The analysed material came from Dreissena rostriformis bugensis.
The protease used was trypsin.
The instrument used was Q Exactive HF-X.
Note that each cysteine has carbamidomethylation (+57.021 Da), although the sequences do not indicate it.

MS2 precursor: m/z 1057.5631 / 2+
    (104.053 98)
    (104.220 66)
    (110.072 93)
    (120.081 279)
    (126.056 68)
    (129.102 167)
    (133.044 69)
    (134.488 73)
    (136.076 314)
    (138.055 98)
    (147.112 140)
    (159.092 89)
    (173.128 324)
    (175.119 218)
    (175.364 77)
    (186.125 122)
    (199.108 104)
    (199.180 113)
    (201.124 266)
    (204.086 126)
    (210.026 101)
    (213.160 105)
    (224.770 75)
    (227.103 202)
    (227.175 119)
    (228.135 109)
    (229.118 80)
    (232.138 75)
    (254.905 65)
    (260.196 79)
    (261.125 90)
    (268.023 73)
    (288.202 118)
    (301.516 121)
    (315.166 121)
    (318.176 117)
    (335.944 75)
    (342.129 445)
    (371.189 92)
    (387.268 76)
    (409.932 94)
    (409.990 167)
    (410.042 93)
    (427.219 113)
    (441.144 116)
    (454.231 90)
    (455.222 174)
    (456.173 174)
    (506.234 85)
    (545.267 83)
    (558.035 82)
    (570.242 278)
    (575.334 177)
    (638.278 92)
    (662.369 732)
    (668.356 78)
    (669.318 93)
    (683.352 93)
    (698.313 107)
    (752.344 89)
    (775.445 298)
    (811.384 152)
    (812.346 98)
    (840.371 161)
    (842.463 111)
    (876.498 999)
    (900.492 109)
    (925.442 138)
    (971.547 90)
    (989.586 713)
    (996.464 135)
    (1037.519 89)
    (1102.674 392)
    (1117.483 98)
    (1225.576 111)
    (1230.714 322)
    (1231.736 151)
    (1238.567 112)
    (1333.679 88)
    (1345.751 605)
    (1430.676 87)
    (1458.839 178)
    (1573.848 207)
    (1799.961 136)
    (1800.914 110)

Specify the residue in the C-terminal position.
It is arginine (R).

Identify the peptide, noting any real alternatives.
SLNPEDIDQLITISGMVIR [99%]

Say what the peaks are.
104.053: M immonium | 173.128: a2 | 175.119: y1 | 199.108: internal PE-CO | 199.180: internal LI-CO | 201.124: b2 | 213.160: internal VI | 227.103: internal PE | 227.175: internal LI | 228.135: internal LN | 229.118: internal DI | 288.202: y2 | 315.166: b3 | 342.129: internal PED | 387.268: y3 | 454.231: internal LNPE | 456.173: internal NPED | 570.242: internal PEDID | 575.334: y5 | 638.278: b6-H2O | 662.369: y6 | 752.344: b7-NH3 | 775.445: y7 | 876.498: y8 | 900.492: y16^2+ | 989.586: y9 | 1102.674: y10 | 1230.714: y11 | 1345.751: y12 | 1458.839: y13 | 1573.848: y14 | 1799.961: y16

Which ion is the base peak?
That's y8 at m/z 876.498, in other words the last 8 residues (TISGMVIR), charge 1+.

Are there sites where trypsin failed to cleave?
None present.

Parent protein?
DNA replication licensing factor MCM4 (DPMN_179820, A0A9D4EHU2, Dreissena polymorpha), residues 271 to 289.

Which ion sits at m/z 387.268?
m/z 387.268 corresponds to y3, i.e. the last 3 residues (VIR), charge 1+.